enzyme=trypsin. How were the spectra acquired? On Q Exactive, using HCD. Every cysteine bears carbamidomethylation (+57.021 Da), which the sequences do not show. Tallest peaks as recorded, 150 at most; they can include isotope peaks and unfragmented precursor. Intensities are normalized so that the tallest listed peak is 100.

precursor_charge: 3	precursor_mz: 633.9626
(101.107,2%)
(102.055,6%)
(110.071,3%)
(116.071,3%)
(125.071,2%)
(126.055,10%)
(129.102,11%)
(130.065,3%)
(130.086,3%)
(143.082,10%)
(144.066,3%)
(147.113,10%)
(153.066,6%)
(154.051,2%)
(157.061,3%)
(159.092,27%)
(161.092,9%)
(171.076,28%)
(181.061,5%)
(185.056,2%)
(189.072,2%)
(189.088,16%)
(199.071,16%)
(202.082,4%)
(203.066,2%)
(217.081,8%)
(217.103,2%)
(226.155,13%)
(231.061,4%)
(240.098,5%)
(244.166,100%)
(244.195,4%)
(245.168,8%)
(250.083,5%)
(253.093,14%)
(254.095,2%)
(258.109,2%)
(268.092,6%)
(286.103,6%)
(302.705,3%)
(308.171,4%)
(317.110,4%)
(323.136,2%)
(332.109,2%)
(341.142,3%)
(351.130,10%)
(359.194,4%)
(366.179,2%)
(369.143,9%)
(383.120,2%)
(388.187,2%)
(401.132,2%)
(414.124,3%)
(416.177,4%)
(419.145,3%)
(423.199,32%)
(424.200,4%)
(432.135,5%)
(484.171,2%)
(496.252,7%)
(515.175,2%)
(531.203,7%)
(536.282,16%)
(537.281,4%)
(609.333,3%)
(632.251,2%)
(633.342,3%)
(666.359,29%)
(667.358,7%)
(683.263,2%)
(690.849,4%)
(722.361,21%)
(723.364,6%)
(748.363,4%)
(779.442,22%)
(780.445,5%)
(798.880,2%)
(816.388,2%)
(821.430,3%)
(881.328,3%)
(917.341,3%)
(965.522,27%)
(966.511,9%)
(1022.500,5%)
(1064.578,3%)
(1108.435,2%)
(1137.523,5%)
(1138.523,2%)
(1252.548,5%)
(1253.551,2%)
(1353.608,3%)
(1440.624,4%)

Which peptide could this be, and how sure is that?
1. ESSTDDSNVWIGLHDPK (0.99)

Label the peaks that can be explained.
147.113 y_1, 244.166 y_2, 359.194 y_3, 496.252 y_4, 609.333 y_5, 666.359 y_6, 779.442 y_7, 965.522 y_8, 1064.578 y_9, 690.849 y_12 2+, 748.363 y_13 2+, 798.880 y_14 2+, 217.081 b_2, 129.102 y_1-H2O, 130.086 y_1-NH3, 226.155 y_2-H2O, 199.071 b_2-H2O, 286.103 b_3-H2O, 917.341 b_9-H2O, 102.055 a_1, 189.088 a_2, 185.056 internal DS-H2O, 202.082 internal SN, 203.066 internal DS, 231.061 internal DD, 253.093 internal HD, 308.171 internal GLH, 317.110 internal DSN, 332.109 internal TDD, 366.179 internal LHD, 416.177 internal DSNV, 423.199 internal GLHD, 432.135 internal DDSN, 101.107 imm K, 110.071 imm H, 159.092 imm W, 245.168 y_2 isotope, 254.095 internal HD isotope, 424.200 internal GLHD isotope, 667.358 y_6 isotope, 780.445 y_7 isotope

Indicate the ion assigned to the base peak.
Ion: y_2. m/z: 244.166. Corresponds to the last 2 residues (PK), charge 1+.

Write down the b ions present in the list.
b2.

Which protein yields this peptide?
Lithostathine-1-beta (REG1B, P48304, Homo sapiens), residues 90 to 106.

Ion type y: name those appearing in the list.
y1, y2, y3, y4, y5, y6, y7, y8, y9, y12, y13 and y14.